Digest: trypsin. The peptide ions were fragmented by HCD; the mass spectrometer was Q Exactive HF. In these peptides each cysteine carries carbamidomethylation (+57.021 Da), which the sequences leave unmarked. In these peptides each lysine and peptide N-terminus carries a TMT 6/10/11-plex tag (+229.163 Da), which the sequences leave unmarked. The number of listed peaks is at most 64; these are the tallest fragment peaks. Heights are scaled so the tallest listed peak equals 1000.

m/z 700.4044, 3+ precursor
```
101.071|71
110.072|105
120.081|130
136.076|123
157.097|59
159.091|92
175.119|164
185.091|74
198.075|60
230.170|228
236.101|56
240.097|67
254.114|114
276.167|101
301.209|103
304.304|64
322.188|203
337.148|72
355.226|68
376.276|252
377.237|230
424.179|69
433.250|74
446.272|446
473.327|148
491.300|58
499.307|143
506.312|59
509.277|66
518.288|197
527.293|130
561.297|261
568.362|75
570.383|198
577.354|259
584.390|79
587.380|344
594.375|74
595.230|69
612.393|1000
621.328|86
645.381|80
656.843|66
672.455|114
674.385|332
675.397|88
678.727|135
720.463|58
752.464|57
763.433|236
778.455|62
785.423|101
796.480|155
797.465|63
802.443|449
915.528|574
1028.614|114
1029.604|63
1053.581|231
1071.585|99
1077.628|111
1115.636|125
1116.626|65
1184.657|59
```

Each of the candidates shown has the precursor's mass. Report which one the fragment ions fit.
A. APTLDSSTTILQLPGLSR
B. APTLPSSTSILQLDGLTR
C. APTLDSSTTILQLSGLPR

Answer: B

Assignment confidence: 0.99
Explained peaks:
| m/z | ion |
|---|---|
| 101.07 | Q immonium |
| 157.10 | int(PS-CO) |
| 175.12 | y1 |
| 185.09 | int(PS) |
| 230.17 | cleaved tag |
| 276.17 | y2 |
| 301.21 | b1 |
| 446.27 | y4 |
| 499.31 | b3 |
| 561.30 | y5 |
| 594.38 | b4-H2O |
| 612.39 | b4 |
| 674.39 | y6 |
| 778.46 | b6-H2O |
| 785.42 | y7-NH3 |
| 796.48 | b6 |
| 802.44 | y7 |
| 915.53 | y8 |
| 1028.61 | y9 |
| 1053.58 | b9-H2O |
| 1071.59 | b9 |
| 1115.64 | y10 |
| 1184.66 | b10 |